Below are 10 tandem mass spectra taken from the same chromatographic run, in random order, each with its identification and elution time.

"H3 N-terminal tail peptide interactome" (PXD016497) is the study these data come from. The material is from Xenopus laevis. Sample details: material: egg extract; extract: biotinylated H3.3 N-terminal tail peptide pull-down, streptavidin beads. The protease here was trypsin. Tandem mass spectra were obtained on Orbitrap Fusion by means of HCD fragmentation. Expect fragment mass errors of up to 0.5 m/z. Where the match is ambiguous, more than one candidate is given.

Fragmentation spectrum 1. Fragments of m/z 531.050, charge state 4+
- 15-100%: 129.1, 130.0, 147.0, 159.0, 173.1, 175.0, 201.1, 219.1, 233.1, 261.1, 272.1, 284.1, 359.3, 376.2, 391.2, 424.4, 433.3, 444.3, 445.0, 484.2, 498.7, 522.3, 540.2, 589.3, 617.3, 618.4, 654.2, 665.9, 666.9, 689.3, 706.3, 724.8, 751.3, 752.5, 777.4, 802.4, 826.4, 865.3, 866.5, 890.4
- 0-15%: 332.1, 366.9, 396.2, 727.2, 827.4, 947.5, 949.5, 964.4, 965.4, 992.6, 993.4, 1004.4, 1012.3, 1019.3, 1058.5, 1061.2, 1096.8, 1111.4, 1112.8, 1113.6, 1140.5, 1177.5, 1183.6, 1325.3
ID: KSPINAGGTLAFVNPGLTVHK
Match confidence: 99%
Peak identities:
147.0: y1
284.1: y2
376.2: y7 2+
433.3: y8 2+
484.2: y4
540.2: b5
654.2: y6
727.2: y14 2+
751.3: y7
752.5: y7 isotope
826.4: b9
865.3: y8
866.5: y8 isotope
947.5: y9-NH3
964.4: y9
1111.4: y10
1140.5: b12-NH3
Eluted at 58.2 min

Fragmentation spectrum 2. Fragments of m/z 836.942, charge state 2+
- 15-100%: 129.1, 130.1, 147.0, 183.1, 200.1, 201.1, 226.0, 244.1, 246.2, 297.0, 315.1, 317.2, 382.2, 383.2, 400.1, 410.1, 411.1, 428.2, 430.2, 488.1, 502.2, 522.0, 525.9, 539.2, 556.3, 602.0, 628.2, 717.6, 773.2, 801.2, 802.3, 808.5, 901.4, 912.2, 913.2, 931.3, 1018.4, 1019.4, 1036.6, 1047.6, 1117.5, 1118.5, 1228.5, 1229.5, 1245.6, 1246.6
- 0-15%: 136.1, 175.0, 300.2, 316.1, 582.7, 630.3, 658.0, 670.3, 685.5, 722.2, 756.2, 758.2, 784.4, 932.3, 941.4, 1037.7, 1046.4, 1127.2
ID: EANIQVSEGDTVLAVK
Match confidence: 99%
Peak identities:
129.1: y1-H2O
147.0: y1
183.1: b2-H2O
246.2: y2
297.0: b3-H2O
315.1: b3
317.2: y3
400.1: a4
410.1: b4-H2O
428.2: b4
430.2: y4
539.2: b5-NH3
556.3: b5
630.3: y6
784.4: y8-H2O
802.3: y8
931.3: y9
932.3: y9 isotope
1018.4: y10
1019.4: y10 isotope
1117.5: y11
1118.5: y11 isotope
1228.5: y12-NH3
1229.5: y12-NH3 isotope
1245.6: y12
1246.6: y12 isotope
Eluted at 61.7 min

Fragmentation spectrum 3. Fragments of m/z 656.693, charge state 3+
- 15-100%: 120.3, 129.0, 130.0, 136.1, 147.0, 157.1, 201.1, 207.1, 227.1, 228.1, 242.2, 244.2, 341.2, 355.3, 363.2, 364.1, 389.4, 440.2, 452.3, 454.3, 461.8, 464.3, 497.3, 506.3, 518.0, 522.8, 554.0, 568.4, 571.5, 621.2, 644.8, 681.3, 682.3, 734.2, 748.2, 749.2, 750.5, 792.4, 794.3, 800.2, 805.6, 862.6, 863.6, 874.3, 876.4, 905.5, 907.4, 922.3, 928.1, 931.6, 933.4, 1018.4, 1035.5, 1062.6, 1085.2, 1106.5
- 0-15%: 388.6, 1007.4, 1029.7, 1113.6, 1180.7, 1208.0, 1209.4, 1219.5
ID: IQARPDPEQALKDFLAR
Match confidence: 99%
Peak identities:
157.1: y1-H2O or b3 2+
242.2: b2
341.2: y3-H2O or b6 2+
452.3: b4-NH3
454.3: b8 2+
506.3: y4
518.0: b9 2+
554.0: b10 2+
621.2: y5
644.8: y11 2+
681.3: b6
682.3: b6 isotope
749.2: y6
750.5: y13 2+
805.6: b14 2+
907.4: b8
928.1: y16 2+
933.4: y8
1018.4: b9-NH3
1035.5: b9
1106.5: b10
1219.5: b11
Eluted at 74.9 min

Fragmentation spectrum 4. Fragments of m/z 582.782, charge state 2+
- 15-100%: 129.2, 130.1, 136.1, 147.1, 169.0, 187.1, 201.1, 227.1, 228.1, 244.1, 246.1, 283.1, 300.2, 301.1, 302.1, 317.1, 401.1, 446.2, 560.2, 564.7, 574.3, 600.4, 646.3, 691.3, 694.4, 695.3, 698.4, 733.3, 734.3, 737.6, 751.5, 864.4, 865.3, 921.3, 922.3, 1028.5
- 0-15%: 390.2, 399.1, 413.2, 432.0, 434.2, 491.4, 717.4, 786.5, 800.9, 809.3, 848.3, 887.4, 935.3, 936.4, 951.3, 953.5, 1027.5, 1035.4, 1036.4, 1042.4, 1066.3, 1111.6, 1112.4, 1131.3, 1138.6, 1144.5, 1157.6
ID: (+42.01)-SGGGMSSIEAVK
Match confidence: 99%
Peak identities:
147.1: y1
169.0: b2-H2O
187.1: b2
244.1: b3
246.1: y2
283.1: b4-H2O
300.2: y3-NH3
301.1: b4
317.1: y3
432.0: b5
446.2: y4
646.3: y6
691.3: a8
733.3: y7
848.3: b9
864.4: y8
865.3: y8 isotope
921.3: y9
1035.4: y11
Eluted at 52.3 min

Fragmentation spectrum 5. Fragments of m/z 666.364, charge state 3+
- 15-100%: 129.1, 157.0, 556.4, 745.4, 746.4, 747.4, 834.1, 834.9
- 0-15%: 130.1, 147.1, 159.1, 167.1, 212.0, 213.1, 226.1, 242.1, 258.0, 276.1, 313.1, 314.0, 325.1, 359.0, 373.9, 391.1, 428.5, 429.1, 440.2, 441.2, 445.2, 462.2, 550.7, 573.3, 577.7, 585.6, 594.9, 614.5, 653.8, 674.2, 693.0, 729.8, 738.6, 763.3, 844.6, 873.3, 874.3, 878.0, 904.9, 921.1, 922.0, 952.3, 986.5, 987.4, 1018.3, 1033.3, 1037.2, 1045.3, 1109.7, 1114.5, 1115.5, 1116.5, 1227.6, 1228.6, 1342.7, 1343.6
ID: GVSSPNLDIQLQATQAARK
Match confidence: 99%
Peak identities:
129.1: a2 or y1-H2O
147.1: y1
157.0: b2
226.1: b3-H2O
313.1: b4-H2O
445.2: y4
556.4: y15 3+
573.3: y5
614.5: y11 2+ or y17 3+
674.2: y6
745.4: y7
834.1: y15 2+
873.3: y8
878.0: y16 2+
921.1: y17 2+
986.5: y9
987.4: y9 isotope
1114.5: y10
1115.5: y10 isotope
1227.6: y11
1342.7: y12
Eluted at 50.1 min

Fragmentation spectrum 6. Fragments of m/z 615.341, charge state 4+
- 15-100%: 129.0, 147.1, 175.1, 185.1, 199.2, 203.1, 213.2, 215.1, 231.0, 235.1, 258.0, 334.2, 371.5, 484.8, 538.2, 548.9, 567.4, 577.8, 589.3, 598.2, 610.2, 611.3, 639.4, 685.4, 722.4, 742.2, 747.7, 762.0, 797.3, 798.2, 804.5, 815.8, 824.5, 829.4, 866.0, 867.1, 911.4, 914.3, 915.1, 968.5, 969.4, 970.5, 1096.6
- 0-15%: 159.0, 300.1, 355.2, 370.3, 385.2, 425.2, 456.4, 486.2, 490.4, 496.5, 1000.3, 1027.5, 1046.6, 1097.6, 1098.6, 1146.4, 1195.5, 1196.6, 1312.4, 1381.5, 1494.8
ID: SSTEILPHVLADVKGPFEIHIR
Match confidence: 99%
Peak identities:
147.1: a2
175.1: y1
203.1: b4 2+
213.2: y3 2+
258.0: b3-H2O
334.2: y5 2+
425.2: y3
456.4: y7 2+
484.8: y8 2+
538.2: y4
548.9: y9 2+ or b16 3+
577.8: y15 3+
598.2: b17 3+
610.2: y16 3+
685.4: y18 3+
747.7: y13 2+
797.3: y14 2+
866.0: y15 2+
911.4: y7
914.3: y16 2+
968.5: y8
969.4: y8 isotope
1027.5: y18 2+
1096.6: y9
1097.6: y9 isotope
1195.5: y10
1196.6: y10 isotope
1381.5: y12
1494.8: y13
Eluted at 83.8 min

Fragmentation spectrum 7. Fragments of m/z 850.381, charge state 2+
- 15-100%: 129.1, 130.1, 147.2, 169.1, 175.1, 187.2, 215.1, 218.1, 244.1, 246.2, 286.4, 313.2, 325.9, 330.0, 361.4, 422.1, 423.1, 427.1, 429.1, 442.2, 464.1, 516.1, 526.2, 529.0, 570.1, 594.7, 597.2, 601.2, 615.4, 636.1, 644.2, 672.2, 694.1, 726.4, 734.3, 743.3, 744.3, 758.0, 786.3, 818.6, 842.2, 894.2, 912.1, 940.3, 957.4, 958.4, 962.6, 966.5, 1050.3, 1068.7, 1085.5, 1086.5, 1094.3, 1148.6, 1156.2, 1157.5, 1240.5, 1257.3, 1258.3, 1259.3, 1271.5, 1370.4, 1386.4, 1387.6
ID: VDVDDAQDVAAHCDVK
Match confidence: 99%
Peak identities:
129.1: y1-H2O
147.2: y1
187.2: a2
215.1: b2
246.2: y2
422.1: y8 2+
429.1: b4
464.1: y4
516.1: a5
526.2: b5-H2O
597.2: b6-H2O
601.2: y5
672.2: y6
734.3: y14-H2O 2+
743.3: y7 or b7
842.2: y8
940.3: b9-NH3 or y9-NH3
957.4: y9
958.4: y9 isotope
1085.5: y10
1086.5: y10 isotope
1271.5: y12
1386.4: y13
1387.6: y13 isotope
Eluted at 46.8 min

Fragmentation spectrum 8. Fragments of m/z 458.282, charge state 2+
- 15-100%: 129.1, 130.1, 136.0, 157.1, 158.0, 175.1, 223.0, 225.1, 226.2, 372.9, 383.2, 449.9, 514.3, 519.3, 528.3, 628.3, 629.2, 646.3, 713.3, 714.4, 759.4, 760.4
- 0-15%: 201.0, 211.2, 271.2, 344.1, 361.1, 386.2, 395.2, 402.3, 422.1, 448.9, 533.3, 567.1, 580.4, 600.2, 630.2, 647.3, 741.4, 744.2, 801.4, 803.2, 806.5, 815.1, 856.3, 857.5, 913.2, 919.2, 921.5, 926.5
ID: RLIMNIR
Match confidence: 99%
Peak identities:
129.1: a1
157.1: y1-H2O
175.1: y1
271.2: y2-NH3
383.2: b3
402.3: y3
514.3: b4
533.3: y4
628.3: b5
629.2: b5 isotope
646.3: y5
647.3: y5 isotope
741.4: b6
759.4: y6
Eluted at 22.8 min

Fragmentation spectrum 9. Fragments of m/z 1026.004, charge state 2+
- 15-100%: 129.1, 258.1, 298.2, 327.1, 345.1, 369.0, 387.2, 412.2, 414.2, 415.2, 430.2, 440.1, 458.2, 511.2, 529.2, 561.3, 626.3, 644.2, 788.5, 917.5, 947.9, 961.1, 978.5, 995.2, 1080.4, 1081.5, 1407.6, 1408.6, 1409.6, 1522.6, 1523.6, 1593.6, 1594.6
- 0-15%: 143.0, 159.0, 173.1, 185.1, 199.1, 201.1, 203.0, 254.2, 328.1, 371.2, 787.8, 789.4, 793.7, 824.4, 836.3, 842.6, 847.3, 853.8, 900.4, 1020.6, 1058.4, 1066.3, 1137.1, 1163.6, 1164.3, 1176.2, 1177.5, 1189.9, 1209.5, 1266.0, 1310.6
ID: AADSLADPTEYENLFPGLK
Match confidence: 99%
Peak identities:
129.1: y1-H2O
143.0: b2
258.1: b3
327.1: b4-H2O
345.1: b4
414.2: y4
415.2: y4 isotope
430.2: a5
440.1: b5-H2O
458.2: b5
511.2: b6-H2O
529.2: b6
561.3: y5
626.3: b7-H2O
644.2: b7
788.5: y7
789.4: y7 isotope
824.4: b9-H2O
853.8: y15 2+
900.4: y8-NH3
917.5: y8
1080.4: y9
1209.5: y10
1310.6: y11
1407.6: y12
1408.6: y12 isotope
1522.6: y13
1523.6: y13 isotope
1593.6: y14
1594.6: y14 isotope
Eluted at 110.0 min

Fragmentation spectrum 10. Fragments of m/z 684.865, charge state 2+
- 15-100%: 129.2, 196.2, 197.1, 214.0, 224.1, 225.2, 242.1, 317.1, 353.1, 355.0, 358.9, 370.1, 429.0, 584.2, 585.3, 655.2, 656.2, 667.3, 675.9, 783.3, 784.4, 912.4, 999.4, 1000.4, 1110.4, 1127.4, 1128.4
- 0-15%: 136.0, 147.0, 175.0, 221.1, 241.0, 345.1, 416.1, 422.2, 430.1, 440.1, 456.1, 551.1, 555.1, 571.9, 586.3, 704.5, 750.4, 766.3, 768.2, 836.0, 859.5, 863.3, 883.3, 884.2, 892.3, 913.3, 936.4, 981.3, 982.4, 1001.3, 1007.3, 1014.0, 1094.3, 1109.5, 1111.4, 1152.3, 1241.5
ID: QLQSEQAPAVAAR
Match confidence: 99%
Peak identities:
175.0: y1
214.0: a2
224.1: b2-H2O
242.1: b2
317.1: y3
353.1: b3-NH3
370.1: b3
416.1: y4
440.1: b4-NH3
584.2: y6
585.3: y6 isotope
655.2: y7
675.9: precursor-H2O 2+
766.3: y8-NH3
768.2: b7-NH3
783.3: y8
784.4: y8 isotope
912.4: y9
913.3: y9 isotope
936.4: b9-NH3
981.3: y10-H2O
999.4: y10
1000.4: y10 isotope
1109.5: y11-H2O
1110.4: y11-NH3
1111.4: y11-NH3 isotope
1127.4: y11
1128.4: y11 isotope
Eluted at 22.3 min